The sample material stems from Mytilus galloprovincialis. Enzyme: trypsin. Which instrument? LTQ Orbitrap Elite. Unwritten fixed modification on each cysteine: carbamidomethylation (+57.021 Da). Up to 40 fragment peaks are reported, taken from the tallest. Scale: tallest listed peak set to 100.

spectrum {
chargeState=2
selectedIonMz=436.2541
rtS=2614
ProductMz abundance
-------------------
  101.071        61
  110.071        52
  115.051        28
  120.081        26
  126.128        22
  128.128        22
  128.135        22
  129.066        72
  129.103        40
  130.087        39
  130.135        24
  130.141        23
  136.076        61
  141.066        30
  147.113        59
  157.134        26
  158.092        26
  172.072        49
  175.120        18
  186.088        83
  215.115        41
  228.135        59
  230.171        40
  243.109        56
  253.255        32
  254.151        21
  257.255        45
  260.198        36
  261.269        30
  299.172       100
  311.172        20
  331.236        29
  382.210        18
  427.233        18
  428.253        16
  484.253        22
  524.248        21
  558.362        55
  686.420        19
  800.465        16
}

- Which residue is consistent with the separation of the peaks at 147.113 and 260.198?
  The spacing of 113.085 matches leucine or isoleucine (L/I), whose residue mass is 113.084.

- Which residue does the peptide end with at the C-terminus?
  K = lysine.

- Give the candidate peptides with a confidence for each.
  AGGGALNALK, 0.99

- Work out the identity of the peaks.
  y1 147.113, y2 260.198, y3 331.236, y5 558.362, y7 686.420, y9 800.465, b2 129.066, b3 186.088, b4 243.109, b6 427.233, y1-H2O 129.103, y1-NH3 130.087, y4-NH3 428.253, b7-NH3 524.248, a2 101.071, a3 158.092, a4 215.115, GG internal 115.051, GGG internal 172.072, LN internal 228.135, ALN internal 299.172